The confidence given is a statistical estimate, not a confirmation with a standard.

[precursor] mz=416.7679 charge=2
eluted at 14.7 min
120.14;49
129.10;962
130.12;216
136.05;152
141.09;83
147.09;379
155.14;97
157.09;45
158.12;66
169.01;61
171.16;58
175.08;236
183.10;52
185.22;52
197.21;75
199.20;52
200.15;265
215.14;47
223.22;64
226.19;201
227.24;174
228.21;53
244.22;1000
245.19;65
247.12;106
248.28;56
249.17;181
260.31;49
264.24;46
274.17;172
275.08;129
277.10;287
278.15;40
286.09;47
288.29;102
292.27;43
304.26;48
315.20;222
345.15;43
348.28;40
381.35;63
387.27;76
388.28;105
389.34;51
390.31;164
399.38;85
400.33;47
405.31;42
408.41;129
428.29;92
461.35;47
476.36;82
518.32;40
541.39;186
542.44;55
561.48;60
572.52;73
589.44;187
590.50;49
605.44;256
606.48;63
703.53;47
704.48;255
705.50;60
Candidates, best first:
1. KYILAPK, firm, 99%
Explained intensity: 51%
Bond coverage: 6 of 6
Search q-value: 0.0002
From protein: Large ribosomal subunit protein uL2 (rplB, P57588)
Residues: 102-108
Measured neutral mass: 831.521 Da
Fragment annotation: 147.09 (y1), 244.22 (y2), 315.20 (y3), 428.29 (y4), 541.39 (y5), 704.48 (y6), 292.27 (b2), 405.31 (b3), 518.32 (b4), 589.44 (b5), 129.10 (y1-18), 226.19 (y2-18), 274.17 (b2-18), 387.27 (b3-18), 388.28 (b3-17), 264.24 (a2), 136.05 (immonium Y), 542.44 (y5 13C), 590.50 (b5 13C), 705.50 (y6 13C)

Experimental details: Species sampled: Buchnera aphidicola str. APS (Acyrthosiphon pisum). The sample: strain: APS (symbiont of Acyrthosiphon pisum); material: Buchnera cells isolated from pea aphids; host: Acyrthosiphon pisum line LSR1, 4th instar. The enzyme used for digestion was trypsin. The instrument was Orbitrap Fusion. Low-resolution MS/MS; allow 0.5 m/z on fragment masses.